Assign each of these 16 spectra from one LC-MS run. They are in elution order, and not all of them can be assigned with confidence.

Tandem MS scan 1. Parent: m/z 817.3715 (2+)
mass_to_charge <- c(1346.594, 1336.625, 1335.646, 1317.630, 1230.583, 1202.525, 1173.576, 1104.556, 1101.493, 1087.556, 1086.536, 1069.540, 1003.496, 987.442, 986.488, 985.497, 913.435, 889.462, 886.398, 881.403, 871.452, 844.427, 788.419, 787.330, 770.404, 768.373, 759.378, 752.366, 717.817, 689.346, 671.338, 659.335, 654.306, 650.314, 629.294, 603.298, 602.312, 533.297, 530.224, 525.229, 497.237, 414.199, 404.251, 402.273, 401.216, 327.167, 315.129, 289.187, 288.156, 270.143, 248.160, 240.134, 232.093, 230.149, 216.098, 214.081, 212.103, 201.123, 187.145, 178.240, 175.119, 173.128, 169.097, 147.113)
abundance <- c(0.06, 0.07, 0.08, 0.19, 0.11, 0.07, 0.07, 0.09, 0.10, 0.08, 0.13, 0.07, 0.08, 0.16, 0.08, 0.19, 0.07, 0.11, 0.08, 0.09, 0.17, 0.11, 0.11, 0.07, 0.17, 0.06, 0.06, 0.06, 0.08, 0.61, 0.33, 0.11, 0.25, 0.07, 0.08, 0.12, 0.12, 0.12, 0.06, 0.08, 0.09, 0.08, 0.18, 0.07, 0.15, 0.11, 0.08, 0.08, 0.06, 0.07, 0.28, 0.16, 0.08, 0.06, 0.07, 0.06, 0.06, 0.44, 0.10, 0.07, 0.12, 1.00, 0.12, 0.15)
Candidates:
1. SLSGSTNTVSS(ph)EGVTK, probability 85%
2. SLSGSTNTVS(ph)SEGVTK, probability 15%
What each peak is under the best match: 147.113 is y1 +K; 248.160 is y2 +T; 404.251 is y4 +GV; 533.297 is y5 +E; 787.330 is y7 +SS(ph); 886.398 is y8 +V; 987.442 is y9 +T; 1101.493 is y10 +N; 1202.525 is y11 +T; 1346.594 is y13 +GS; 201.123 is b2 +SL; 288.156 is b3 +S; 230.149 is y2-H2O; 602.312 is y6-H3PO4; 689.346 is y7-H3PO4; 788.419 is y8-H3PO4; 889.462 is y9-H3PO4; 1003.496 is y10-H3PO4; 1104.556 is y11-H3PO4; 1335.646 is y14-H3PO4; 270.143 is b3-H2O; 327.167 is b4-H2O; 414.199 is b5-H2O; 629.294 is b7-H2O; 173.128 is a2; 768.373 is parent-H3PO4²⁺; 214.081 is SGS-H2O internal; 216.098 is TN internal; 232.093 is SGS internal

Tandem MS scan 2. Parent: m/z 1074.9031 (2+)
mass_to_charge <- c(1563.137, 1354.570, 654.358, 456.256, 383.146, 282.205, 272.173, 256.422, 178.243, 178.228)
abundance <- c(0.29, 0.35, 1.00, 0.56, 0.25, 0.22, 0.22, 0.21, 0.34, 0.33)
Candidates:
1. ELES(ph)GTEES(ph)DEEPTPSPR, probability 45%
2. ELESGT(ph)EES(ph)DEEPTPSPR, probability 10%
What each peak is under the best match: 272.173 is y2 +PR; 456.256 is y4 +PS; 654.358 is y6 +PT; 1354.570 is y12-H3PO4

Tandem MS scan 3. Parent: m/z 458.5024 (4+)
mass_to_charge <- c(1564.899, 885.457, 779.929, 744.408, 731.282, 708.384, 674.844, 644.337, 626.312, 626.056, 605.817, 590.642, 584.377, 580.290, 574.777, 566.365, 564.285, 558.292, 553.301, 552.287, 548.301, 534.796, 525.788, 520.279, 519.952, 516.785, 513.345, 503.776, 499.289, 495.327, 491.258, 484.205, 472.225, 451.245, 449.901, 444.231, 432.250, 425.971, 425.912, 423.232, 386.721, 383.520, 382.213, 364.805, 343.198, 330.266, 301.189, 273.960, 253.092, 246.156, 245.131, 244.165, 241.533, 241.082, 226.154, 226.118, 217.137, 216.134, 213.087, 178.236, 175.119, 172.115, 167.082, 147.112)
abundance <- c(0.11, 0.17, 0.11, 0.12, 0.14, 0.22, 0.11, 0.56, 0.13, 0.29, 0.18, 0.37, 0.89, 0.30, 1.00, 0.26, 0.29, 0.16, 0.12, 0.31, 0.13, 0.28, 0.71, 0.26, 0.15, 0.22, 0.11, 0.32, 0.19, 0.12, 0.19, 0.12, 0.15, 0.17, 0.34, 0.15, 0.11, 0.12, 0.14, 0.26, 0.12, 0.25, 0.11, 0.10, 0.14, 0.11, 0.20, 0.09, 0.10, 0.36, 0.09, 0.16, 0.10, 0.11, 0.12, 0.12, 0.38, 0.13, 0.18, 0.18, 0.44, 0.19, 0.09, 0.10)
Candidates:
1. KLIGTAVPQRTS(ph)PTGPK, probability 80%
2. KLIGTAVPQRT(ph)SPTGPK, probability 10%
What each peak is under the best match: 147.112 is y1 +K; 244.165 is y2 +P; 301.189 is y3 +G; 499.289 is y5 +PT; 574.777 is y10²⁺; 383.520 is y10³⁺; 513.345 is b5; 584.377 is b6 +A; 226.154 is y2-H2O; 525.788 is y10-H3PO4²⁺; 495.327 is b5-H2O; 566.365 is b6-H2O; 343.198 is IGTA internal

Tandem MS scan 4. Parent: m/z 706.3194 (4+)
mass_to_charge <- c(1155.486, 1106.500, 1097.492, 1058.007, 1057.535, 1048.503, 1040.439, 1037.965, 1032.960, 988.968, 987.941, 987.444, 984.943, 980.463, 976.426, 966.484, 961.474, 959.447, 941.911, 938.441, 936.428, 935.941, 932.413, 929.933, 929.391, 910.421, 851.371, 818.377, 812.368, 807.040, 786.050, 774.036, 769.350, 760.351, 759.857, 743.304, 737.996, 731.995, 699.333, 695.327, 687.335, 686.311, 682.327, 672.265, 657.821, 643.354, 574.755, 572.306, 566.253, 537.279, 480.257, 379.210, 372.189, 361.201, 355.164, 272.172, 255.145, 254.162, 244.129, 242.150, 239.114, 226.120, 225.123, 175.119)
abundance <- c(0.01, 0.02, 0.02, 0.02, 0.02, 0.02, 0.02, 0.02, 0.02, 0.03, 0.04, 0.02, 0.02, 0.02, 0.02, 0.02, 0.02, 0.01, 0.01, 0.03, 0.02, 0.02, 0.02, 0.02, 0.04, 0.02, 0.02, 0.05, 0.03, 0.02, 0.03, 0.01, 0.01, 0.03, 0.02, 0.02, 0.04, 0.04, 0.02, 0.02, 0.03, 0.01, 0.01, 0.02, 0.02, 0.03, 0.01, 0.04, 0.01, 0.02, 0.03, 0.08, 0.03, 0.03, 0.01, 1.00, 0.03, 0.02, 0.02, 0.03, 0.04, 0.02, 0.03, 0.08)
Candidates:
1. LQHTGPADDGATRS(ph)PSIDS(ph)IQKDPR, probability 40%
2. LQHTGPADDGATRS(ph)PS(ph)IDSIQKDPR, probability 30%
3. LQHTGPADDGAT(ph)RS(ph)PSIDSIQKDPR, probability 5%
4. LQHTGPADDGAT(ph)RSPSIDS(ph)IQKDPR, probability 5%
What each peak is under the best match: 175.119 is y1 +R; 272.172 is y2 +P; 643.354 is y5 +QKD; 242.150 is b2 +LQ; 379.210 is b3 +H; 480.257 is b4 +T; 537.279 is b5 +G; 254.162 is y2-H2O; 255.145 is y2-NH3; 743.304 is y12-NH3²⁺; 225.123 is b2-NH3; 361.201 is b3-H2O; 695.327 is b14-H3PO4²⁺; 941.911 is b18-NH3²⁺; 226.120 is GPA internal; 239.114 is HT internal; 244.129 is KD internal; 372.189 is QKD internal

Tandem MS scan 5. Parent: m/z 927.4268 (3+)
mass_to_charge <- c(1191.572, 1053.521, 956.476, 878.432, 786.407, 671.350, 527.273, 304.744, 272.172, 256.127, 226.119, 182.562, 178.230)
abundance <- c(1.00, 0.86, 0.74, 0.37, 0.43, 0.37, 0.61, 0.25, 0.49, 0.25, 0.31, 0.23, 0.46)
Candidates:
1. KQAEDTISNASSQLSS(ph)PPTSPQSSPR, probability 20%
2. KQAEDTISNASSQLS(ph)SPPTSPQSSPR, probability 10%
3. KQAEDTISNASS(ph)QLSSPPTSPQSSPR, probability 10%
4. KQAEDTIS(ph)NASSQLSSPPTSPQSSPR, probability 10%
What each peak is under the best match: 272.172 is y2 +PR; 671.350 is y6; 956.476 is y9 +PTS; 1053.521 is y10 +P; 527.273 is y10²⁺; 786.407 is b7; 226.119 is PQ internal

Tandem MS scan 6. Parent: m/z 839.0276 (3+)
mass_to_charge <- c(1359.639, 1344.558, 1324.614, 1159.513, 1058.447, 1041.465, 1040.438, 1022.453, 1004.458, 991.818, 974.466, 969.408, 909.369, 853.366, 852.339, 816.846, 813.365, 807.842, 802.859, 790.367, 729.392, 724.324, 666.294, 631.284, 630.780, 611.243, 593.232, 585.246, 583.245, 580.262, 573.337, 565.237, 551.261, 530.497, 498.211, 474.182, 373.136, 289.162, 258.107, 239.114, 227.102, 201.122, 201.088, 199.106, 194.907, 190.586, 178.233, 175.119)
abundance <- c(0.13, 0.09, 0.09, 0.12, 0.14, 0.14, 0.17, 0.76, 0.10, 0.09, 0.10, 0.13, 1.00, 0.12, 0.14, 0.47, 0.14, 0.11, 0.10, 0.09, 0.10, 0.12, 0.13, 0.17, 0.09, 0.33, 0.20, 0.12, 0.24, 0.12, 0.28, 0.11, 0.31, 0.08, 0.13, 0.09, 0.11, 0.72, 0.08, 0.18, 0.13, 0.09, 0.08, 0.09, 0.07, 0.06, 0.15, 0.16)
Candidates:
1. HTGMASIDSSAPETTSDSS(ph)PTLSR, probability 65%
2. HTGMASIDSSAPETTSDS(ph)SPTLSR, probability 20%
What each peak is under the best match: 175.119 is y1 +R; 573.337 is y5; 909.369 is y17²⁺; 239.114 is b2 +HT; 498.211 is b5 +GMA; 585.246 is b6 +S; 813.365 is b8 +ID; 1058.447 is b11 +SSA; 729.392 is y7-H3PO4; 1359.639 is y13-H3PO4; 802.859 is y16-H3PO4²⁺; 969.408 is b10-H2O; 1040.438 is b11-H2O

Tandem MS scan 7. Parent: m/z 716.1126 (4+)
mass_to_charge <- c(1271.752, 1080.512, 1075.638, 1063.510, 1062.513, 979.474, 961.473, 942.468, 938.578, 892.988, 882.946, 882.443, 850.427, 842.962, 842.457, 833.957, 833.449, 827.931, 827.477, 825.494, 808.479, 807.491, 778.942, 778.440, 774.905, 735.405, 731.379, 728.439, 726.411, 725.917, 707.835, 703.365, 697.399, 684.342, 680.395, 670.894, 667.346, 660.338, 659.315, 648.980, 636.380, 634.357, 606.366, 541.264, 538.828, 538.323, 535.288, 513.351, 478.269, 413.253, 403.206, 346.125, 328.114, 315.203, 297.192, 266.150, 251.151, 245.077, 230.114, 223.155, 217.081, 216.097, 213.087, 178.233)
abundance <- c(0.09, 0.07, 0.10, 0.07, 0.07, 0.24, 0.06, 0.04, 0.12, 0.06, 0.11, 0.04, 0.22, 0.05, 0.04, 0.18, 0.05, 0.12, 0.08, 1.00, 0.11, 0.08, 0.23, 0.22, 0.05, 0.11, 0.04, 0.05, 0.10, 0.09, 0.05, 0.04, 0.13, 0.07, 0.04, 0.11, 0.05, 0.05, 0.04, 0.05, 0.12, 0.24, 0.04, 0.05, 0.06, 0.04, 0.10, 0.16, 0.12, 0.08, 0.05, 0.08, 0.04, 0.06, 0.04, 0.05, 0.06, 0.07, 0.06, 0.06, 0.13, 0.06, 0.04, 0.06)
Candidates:
1. KSVYGVTDETQSQS(ph)PVHIPSQPIRK, probability 98%
What each peak is: 513.351 is y4; 728.439 is y6 +SQ; 825.494 is y7 +P; 413.253 is y7²⁺; 938.578 is y8 +I; 1075.638 is y9 +H; 538.323 is y9²⁺; 1271.752 is y11 +PV; 636.380 is y11²⁺; 315.203 is b3 +KSV; 478.269 is b4 +Y; 535.288 is b5 +G; 634.357 is b6 +V; 735.405 is b7 +T; 850.427 is b8 +D; 979.474 is b9 +E; 1080.512 is b10 +T; 807.491 is y7-H2O; 670.894 is y12-H3PO4²⁺; 774.905 is y13-H2O²⁺; 778.440 is y14-H3PO4²⁺; 882.946 is y15-NH3²⁺; 892.988 is y16-H3PO4²⁺; 297.192 is b3-H2O; 1062.513 is b10-H2O; 216.097 is QS internal; 217.081 is TD internal; 223.155 is HI-CO internal; 230.114 is TQ internal; 245.077 is DE internal; 251.151 is HI internal; 328.114 is TDE-H2O internal; 346.125 is TDE internal; 778.942 is y14-H3PO4²⁺ isotope; 1063.510 is b10-H2O isotope

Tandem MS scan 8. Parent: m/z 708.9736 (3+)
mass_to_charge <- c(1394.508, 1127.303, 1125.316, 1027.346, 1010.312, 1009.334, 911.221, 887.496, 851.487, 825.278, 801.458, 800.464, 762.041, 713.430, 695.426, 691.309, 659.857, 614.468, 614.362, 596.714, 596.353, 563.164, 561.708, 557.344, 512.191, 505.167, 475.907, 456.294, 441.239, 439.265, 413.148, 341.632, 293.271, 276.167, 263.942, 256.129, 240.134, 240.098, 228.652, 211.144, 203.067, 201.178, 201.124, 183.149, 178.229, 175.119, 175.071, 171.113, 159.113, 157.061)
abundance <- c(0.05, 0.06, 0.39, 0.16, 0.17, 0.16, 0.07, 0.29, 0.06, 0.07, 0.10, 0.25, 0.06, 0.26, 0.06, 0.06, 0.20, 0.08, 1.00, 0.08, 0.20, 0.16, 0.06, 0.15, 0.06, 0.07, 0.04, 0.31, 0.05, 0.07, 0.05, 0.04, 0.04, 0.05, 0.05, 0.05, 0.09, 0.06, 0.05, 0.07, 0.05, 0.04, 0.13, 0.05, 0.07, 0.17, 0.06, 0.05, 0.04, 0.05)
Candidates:
1. DSS(ph)DEHC(cam)VDISSVGTPLAR, probability 80%
2. DS(ph)SDEHC(cam)VDISSVGTPLAR, probability 5%
What each peak is under the best match: 175.119 is y1 +R; 456.294 is y4 +PLA; 228.652 is y4²⁺; 557.344 is y5 +T; 614.362 is y6 +G; 713.430 is y7 +V; 800.464 is y8 +S; 887.496 is y9 +S; 203.067 is b2 +DS; 911.221 is b7; 1125.316 is b9 +VD; 563.164 is b9²⁺; 439.265 is y4-NH3; 596.353 is y6-H2O; 695.426 is y7-H2O; 1027.346 is b9-H3PO4; 175.071 is a2; 183.149 is PL-CO internal; 201.124 is IS internal; 211.144 is PL internal; 256.129 is GTP internal; 512.191 is HC(cam)VD internal

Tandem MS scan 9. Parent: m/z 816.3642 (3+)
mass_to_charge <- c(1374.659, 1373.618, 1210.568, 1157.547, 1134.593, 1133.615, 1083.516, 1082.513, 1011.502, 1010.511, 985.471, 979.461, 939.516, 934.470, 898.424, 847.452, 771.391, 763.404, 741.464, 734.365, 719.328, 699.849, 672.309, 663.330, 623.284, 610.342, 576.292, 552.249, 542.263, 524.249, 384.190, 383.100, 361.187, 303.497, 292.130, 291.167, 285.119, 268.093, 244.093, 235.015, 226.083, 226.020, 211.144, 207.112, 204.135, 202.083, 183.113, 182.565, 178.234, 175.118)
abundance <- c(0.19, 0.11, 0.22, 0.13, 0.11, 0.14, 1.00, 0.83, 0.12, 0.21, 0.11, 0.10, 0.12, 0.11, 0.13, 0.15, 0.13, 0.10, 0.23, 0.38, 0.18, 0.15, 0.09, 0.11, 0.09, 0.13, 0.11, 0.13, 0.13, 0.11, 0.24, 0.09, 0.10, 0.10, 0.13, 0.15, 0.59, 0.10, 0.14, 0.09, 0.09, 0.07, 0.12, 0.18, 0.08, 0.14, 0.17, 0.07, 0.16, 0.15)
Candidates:
1. SNT(ph)VASFSSLYQPSC(cam)QGQLHR, probability 40%
2. S(ph)NTVASFSSLYQPSC(cam)QGQLHR, probability 20%
3. SNTVAS(ph)FSSLYQPSC(cam)QGQLHR, probability 15%
4. SNTVASFSS(ph)LYQPSC(cam)QGQLHR, probability 10%
What each peak is under the best match: 175.118 is y1 +R; 610.342 is y5; 898.424 is y7 +C(cam)Q; 985.471 is y8 +S; 1082.513 is y9 +P; 1210.568 is y10 +Q; 1373.618 is y11 +Y; 202.083 is b2 +SN; 383.100 is b3 +T(ph); 361.187 is y6-NH3²⁺; 285.119 is b3-H3PO4; 384.190 is b4-H3PO4; 542.263 is b6-H3PO4; 1083.516 is y9 isotope

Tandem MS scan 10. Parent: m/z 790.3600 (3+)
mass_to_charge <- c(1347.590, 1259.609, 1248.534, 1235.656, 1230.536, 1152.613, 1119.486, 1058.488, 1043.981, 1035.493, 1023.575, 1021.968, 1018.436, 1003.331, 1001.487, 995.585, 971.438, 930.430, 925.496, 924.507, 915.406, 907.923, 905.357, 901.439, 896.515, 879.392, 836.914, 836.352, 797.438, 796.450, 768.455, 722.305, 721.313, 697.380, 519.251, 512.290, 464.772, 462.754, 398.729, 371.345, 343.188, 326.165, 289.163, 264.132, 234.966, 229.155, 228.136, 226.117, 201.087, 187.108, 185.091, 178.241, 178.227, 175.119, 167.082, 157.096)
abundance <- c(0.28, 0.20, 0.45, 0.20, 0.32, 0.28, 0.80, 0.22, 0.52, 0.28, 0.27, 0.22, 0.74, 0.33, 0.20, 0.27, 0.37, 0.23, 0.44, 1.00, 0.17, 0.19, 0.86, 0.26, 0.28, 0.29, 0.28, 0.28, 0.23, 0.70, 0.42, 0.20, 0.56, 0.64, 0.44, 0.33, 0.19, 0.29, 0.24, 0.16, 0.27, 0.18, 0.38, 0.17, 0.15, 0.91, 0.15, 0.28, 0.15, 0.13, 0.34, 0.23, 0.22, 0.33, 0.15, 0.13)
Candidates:
1. WRPSIGVQVETIS(ph)DSDTENR, probability 90%
What each peak is: 175.119 is y1 +R; 289.163 is y2 +N; 519.251 is y4 +TE; 721.313 is y6 +SD; 836.352 is y7 +D; 1003.331 is y8 +S(ph); 343.188 is b2 +WR; 697.380 is b6; 796.450 is b7 +V; 398.729 is b7²⁺; 924.507 is b8 +Q; 462.754 is b8²⁺; 1023.575 is b9 +V; 512.290 is b9²⁺; 1152.613 is b10 +E; 905.357 is y8-H3PO4; 1018.436 is y9-H3PO4; 1119.486 is y10-H3PO4; 1248.534 is y11-H3PO4; 1347.590 is y12-H3PO4; 326.165 is b2-NH3; 1235.656 is b11-H2O; 768.455 is a7; 896.515 is a8; 995.585 is a9; 157.096 is GV internal; 167.082 is PS-H2O internal; 185.091 is PS internal; 228.136 is VQ internal

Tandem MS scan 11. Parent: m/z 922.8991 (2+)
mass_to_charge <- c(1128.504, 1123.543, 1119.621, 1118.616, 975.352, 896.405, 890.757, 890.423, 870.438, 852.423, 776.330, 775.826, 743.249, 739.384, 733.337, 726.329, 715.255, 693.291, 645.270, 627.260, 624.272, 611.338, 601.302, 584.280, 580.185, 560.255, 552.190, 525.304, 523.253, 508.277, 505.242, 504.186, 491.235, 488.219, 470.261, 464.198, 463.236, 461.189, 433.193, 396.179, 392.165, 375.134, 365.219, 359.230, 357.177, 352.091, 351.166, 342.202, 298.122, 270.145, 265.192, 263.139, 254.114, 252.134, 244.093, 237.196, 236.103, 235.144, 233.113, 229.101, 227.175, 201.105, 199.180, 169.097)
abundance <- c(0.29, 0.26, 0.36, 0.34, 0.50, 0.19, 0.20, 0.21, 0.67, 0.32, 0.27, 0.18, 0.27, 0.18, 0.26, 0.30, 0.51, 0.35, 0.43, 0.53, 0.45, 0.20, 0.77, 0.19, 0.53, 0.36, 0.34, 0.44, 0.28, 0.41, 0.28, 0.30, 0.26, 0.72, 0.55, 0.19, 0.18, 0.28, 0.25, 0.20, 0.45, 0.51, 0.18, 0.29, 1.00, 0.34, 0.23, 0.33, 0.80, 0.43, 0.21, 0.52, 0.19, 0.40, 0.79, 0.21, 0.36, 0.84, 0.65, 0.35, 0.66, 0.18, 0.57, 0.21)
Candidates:
1. ILDQMPATPSS(ph)PMYVD, probability 90%
2. ILDQMPATPS(ph)SPMYVD, probability 10%
What each peak is under the best match: 233.113 is y2 +VD; 396.179 is y3 +Y; 624.272 is y5 +PM; 975.352 is y8 +PSS(ph); 227.175 is b2 +IL; 342.202 is b3 +D; 470.261 is b4 +Q; 601.302 is b5 +M; 870.438 is b8 +PAT; 693.291 is y6-H3PO4; 584.280 is b5-NH3; 852.423 is b8-H2O; 1123.543 is b11-H3PO4; 199.180 is a2; 252.134 is PAT-H2O internal; 270.145 is PAT internal; 352.091 is PSS(ph) internal; 357.177 is LDQ internal; 375.134 is DQM internal; 392.165 is PMY internal; 488.219 is LDQM internal; 491.235 is PMYV internal; 580.185 is PSS(ph)PM internal; 743.249 is PSS(ph)PMY internal

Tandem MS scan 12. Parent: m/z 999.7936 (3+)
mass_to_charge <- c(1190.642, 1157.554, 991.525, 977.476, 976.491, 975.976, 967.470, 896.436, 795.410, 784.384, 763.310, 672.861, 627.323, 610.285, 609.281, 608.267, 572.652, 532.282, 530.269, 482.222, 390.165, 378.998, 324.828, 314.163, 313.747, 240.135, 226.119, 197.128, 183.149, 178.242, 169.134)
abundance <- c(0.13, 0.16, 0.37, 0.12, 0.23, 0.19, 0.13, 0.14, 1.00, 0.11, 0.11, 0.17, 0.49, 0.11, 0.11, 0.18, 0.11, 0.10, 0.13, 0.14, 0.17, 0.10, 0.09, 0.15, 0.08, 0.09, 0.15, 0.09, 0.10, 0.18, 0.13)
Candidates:
1. EGYPLPYEPPATDGS(ph)PGPTPVPAPGPGSGR, probability 35%
2. EGYPLPYEPPATDGSPGPT(ph)PVPAPGPGSGR, probability 15%
What each peak is under the best match: 530.269 is y6; 627.323 is y7 +P; 314.163 is y7²⁺; 795.410 is y9 +PA; 991.525 is y11 +PV; 610.285 is y7-NH3; 975.976 is y22-H3PO4²⁺; 169.134 is PV-CO internal; 197.128 is PV internal; 226.119 is APG internal; 390.165 is PYE internal; 482.222 is PPATD internal

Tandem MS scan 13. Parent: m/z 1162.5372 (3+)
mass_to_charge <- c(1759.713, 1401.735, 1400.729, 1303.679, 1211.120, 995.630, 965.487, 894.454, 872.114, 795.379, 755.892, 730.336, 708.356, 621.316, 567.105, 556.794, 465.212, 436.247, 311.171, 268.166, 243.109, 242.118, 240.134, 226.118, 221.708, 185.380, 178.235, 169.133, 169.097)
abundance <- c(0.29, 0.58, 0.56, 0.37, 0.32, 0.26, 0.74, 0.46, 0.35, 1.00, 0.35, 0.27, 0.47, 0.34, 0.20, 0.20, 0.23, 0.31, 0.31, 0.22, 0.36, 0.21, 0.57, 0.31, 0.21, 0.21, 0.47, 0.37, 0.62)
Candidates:
1. AGNLYDISEDNS(ph)LQELDQPAAPVAVSSNASTTK, probability 40%
2. AGNLYDIS(ph)EDNSLQELDQPAAPVAVSSNASTTK, probability 30%
3. AGNLY(ph)DISEDNSLQELDQPAAPVAVSSNASTTK, probability 15%
What each peak is under the best match: 436.247 is y4; 621.316 is y6 +NA; 708.356 is y7 +S; 795.379 is y8 +S; 894.454 is y9 +V; 965.487 is y10 +A; 1303.679 is y14; 1400.729 is y15 +P; 243.109 is b3 +AGN; 755.892 is y16-H2O²⁺; 730.336 is b7-NH3; 169.097 is PA internal; 226.118 is QP internal; 240.134 is PAA internal; 268.166 is APV internal; 1401.735 is y15 isotope

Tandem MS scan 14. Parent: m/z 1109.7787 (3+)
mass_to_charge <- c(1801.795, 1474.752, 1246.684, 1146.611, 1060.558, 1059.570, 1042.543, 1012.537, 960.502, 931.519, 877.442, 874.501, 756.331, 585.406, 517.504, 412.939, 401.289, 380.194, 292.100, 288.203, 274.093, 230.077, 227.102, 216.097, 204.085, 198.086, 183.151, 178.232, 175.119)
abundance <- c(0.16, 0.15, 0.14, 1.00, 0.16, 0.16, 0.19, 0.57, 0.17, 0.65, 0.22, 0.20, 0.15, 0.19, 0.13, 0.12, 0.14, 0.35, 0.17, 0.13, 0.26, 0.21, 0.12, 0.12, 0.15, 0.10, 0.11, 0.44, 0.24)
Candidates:
1. QNS(ph)LNDEC(cam)C(cam)QS(ph)DLEDNVSQGSSDALLLR, probability 90%
What each peak is: 175.119 is y1 +R; 288.203 is y2 +L; 401.289 is y3 +L; 585.406 is y5 +AL; 874.501 is y8 +SSD; 931.519 is y9 +G; 1059.570 is y10 +Q; 1146.611 is y11 +S; 1474.752 is y14 +DNV; 1042.543 is y10-NH3; 198.086 is SQ-H2O internal; 216.097 is SQ internal; 230.077 is ND internal

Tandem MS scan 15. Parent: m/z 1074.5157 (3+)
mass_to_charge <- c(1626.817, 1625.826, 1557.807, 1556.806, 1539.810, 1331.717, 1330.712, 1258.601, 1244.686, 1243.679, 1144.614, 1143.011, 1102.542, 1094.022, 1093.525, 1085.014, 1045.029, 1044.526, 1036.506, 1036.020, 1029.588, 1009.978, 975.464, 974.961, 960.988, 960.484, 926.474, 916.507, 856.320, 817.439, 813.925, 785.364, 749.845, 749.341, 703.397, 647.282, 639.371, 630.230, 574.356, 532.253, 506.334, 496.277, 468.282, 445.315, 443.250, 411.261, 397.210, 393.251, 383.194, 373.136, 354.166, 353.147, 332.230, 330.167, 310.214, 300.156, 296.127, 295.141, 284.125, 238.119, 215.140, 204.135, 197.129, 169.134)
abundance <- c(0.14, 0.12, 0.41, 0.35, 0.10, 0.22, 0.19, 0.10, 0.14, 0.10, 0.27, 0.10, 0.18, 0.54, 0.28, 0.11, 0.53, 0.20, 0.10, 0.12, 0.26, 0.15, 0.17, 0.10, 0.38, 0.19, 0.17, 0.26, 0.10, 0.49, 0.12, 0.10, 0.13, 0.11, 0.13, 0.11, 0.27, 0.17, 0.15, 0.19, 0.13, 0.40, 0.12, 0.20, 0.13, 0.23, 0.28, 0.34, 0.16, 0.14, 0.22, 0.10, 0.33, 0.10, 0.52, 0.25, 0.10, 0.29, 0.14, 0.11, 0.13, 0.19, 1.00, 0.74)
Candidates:
1. ADLPVITIDPAS(ph)PQS(ph)PESVDLVNEELKGK, probability 85%
2. ADLPVIT(ph)IDPASPQS(ph)PESVDLVNEELKGK, probability 10%
What each peak is under the best match: 204.135 is y2 +GK; 332.230 is y3 +K; 445.315 is y4 +L; 574.356 is y5 +E; 703.397 is y6 +E; 817.439 is y7 +N; 916.507 is y8 +V; 1029.588 is y9 +L; 1144.614 is y10 +D; 1243.679 is y11 +V; 1330.712 is y12 +S; 1556.806 is y14 +PE; 974.961 is y17²⁺ +PQS(ph); 300.156 is b3 +ADL; 397.210 is b4 +P; 496.277 is b5 +V; 1539.810 is y14-NH3; 1625.826 is y15-H3PO4; 1093.525 is y20-H3PO4²⁺; 468.282 is a5; 284.125 is DPA internal; 310.214 is LPV internal; 330.167 is TID internal; 373.136 is NEE internal; 411.261 is PVIT internal; 443.250 is ITID internal; 639.371 is PVITID internal; 975.464 is y17²⁺ isotope; 1094.022 is y20-H3PO4²⁺ isotope; 1244.686 is y11 isotope; 1331.717 is y12 isotope; 1557.807 is y14 isotope; 1626.817 is y15-H3PO4 isotope

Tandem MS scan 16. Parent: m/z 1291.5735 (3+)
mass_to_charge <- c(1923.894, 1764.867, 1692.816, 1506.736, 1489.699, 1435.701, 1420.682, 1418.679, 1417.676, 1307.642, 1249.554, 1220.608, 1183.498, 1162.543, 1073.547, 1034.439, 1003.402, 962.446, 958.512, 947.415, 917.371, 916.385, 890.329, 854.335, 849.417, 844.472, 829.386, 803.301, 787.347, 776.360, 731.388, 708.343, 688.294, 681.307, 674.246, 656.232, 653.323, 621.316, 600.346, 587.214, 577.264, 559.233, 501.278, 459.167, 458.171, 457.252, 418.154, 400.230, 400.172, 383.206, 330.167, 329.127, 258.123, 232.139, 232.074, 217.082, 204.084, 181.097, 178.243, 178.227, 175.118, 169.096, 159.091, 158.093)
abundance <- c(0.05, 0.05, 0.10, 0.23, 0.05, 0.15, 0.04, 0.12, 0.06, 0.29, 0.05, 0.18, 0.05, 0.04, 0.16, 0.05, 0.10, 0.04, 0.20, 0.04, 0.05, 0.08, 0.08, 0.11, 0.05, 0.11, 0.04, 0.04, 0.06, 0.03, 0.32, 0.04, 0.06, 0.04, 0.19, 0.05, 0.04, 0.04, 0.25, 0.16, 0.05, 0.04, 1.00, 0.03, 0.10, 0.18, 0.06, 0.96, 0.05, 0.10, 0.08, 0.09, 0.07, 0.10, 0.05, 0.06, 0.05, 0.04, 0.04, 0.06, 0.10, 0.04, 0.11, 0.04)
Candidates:
1. TDIPAC(cam)EESPT(ph)PTLEEVC(cam)AWAQSFDNLMVTPAGR, probability 80%
2. TDIPAC(cam)EESPTPT(ph)LEEVC(cam)AWAQSFDNLMVTPAGR, probability 10%
3. TDIPAC(cam)EES(ph)PTPTLEEVC(cam)AWAQSFDNLMVTPAGR, probability 5%
What each peak is under the best match: 175.118 is y1 +R; 232.139 is y2 +G; 400.230 is y4 +PA; 501.278 is y5 +T; 600.346 is y6 +V; 731.388 is y7 +M; 844.472 is y8 +L; 958.512 is y9 +N; 1073.547 is y10 +D; 1220.608 is y11 +F; 1307.642 is y12 +S; 1435.701 is y13 +Q; 1506.736 is y14 +A; 1692.816 is y15 +W; 1923.894 is y17 +C(cam)A; 962.446 is y17²⁺; 217.082 is b2 +TD; 330.167 is b3 +I; 1003.402 is b9; 158.093 is y1-NH3; 383.206 is y4-NH3; 1418.679 is y13-NH3; 1489.699 is y14-NH3; 1183.498 is b11-H3PO4; 169.096 is PA internal; 232.074 is AC(cam) internal; 258.123 is AW internal; 329.127 is PAC(cam) internal; 418.154 is C(cam)AW internal; 458.171 is PAC(cam)E internal; 587.214 is PAC(cam)EE internal; 674.246 is PAC(cam)EES internal; 159.091 is imm. W

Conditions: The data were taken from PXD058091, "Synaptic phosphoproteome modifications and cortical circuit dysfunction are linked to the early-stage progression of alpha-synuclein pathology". The biological material was derived from Mus musculus. Recorded for this sample: strain: C57; material: sensorimotor cortex homogenate; treatment: alpha-synuclein preformed fibrils; time: 3 months post-injection; extract: phosphopeptide enrichment (PolyMAC). Proteolysis: trypsin. Recorded with HCD fragmentation (instrument: Orbitrap Fusion Lumos).